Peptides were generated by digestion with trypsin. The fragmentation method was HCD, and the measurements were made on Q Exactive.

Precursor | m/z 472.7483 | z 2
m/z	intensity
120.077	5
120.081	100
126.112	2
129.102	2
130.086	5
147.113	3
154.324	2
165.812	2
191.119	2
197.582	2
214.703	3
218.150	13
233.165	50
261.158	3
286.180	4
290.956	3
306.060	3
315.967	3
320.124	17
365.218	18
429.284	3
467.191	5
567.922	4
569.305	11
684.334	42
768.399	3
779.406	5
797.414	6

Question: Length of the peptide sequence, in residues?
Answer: Residues: 8.

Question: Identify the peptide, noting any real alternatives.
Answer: FLDGFFAK
ID confidence: secure

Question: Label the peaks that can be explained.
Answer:
147.113,y1 +K
218.150,y2 +A
365.218,y3 +F
569.305,y5 +GF
684.334,y6 +D
797.414,y7 +L
261.158,b2 +FL
129.102,y1-H2O
130.086,y1-NH3
779.406,y7-H2O
233.165,a2
320.124,internal-DGF
467.191,internal-DGFF
120.081,imm. F